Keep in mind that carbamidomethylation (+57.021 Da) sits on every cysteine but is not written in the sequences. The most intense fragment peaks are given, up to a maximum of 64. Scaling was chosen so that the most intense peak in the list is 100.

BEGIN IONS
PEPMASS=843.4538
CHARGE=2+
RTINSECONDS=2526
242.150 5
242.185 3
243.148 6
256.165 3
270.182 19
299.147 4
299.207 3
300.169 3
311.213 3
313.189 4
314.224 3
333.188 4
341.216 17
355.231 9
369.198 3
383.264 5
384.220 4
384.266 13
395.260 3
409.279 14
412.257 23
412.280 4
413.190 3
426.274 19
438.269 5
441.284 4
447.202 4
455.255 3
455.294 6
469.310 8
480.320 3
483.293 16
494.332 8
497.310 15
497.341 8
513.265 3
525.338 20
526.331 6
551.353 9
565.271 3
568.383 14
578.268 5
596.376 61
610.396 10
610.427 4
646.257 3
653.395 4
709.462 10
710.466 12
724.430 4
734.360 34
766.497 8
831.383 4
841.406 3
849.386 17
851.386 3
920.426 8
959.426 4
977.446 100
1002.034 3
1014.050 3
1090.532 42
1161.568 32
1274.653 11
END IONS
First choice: GLVAALALGADGVNMGTR
ID confidence: 99%
Elemental formula: C71H124N22O23S | Theoretical neutral mass: 1684.8930 Da | Precursor mass error: +0.0 ppm | Backbone bonds with an ion: 11 of 17 | Protein's organism: Caulobacter vibrioides | Neutral mass: 1684.893 Da | Order taken from the database: G1-V3, G12-V13, N14-M15, G16-R18
Explained peaks: 242.150 internal-VAA; 242.185 a3+; 256.165 internal-AAL; 270.182 b3+; 313.189 internal-ALGA; 333.188 y3+; 341.216 b4+; 412.257 b5+; 447.202 y4-NH3+; 497.341 a6+; 525.338 b6+; 568.383 a7+; 578.268 y5+; 596.376 b7+; 709.462 b8+; 734.360 y7+; 831.383 y8-H2O+; 849.386 y8+; 920.426 y9+; 977.446 y10+; 1090.532 y11+; 1161.568 y12+; 1274.653 y13+

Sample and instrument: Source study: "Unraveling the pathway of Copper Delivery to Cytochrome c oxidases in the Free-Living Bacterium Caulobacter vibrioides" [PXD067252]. Sample source (organism): Caulobacter vibrioides NA1000. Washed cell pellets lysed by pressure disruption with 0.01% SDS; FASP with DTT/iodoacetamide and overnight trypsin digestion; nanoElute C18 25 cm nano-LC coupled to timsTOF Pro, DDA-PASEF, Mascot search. Sample conditions: strain: NA1000; material: whole cells. Digestion of the proteins employed trypsin. Recorded on timsTOF Pro.